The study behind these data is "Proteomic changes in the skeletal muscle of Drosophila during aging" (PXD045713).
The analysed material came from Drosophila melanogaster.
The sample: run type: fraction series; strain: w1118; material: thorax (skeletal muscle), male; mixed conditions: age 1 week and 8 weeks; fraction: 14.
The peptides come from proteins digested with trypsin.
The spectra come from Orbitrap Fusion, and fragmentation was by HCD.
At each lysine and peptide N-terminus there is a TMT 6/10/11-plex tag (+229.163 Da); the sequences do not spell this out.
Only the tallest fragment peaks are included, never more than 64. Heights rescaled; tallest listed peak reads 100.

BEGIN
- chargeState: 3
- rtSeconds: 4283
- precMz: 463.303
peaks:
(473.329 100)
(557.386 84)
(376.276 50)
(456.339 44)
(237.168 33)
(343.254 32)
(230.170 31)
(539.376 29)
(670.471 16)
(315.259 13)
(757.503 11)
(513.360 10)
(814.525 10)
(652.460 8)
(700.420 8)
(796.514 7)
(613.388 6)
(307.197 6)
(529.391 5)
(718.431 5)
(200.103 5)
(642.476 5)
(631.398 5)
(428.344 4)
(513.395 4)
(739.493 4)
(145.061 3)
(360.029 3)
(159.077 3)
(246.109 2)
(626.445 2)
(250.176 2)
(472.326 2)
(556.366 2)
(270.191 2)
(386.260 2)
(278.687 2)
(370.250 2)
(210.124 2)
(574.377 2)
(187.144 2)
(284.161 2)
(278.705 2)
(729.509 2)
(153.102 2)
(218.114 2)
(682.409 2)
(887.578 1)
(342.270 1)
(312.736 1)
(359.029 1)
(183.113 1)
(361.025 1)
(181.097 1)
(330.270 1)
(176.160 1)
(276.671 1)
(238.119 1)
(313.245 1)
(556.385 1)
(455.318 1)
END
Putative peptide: IITISGTPK
Probability: 0.99
Chemical formula: C58[13C]8H116N12[15N]2O17
Calculated mass: 1386.8852 Da
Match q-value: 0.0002
Neutral mass: 1386.887 Da
Peak identities: 145.061 int(SG); 159.077 int(GT); 230.170 cleaved tag; 237.168 y2 2+; 246.109 int(SGT); 278.687 y3-H2O 2+; 307.197 y4-H2O 2+; 315.259 a1; 343.254 b1; 376.276 y1; 428.344 a2; 455.318 y2-H2O; 456.339 b2; 473.329 y2; 529.391 a3; 539.376 b3-H2O; 556.366 y3-H2O; 557.386 b3; 574.377 y3; 613.388 y4-H2O; 631.398 y4; 642.476 a4; 652.460 b4-H2O; 670.471 b4; 700.420 y5-H2O; 718.431 y5; 729.509 a5; 739.493 b5-H2O; 757.503 b5; 796.514 b6-H2O; 814.525 b6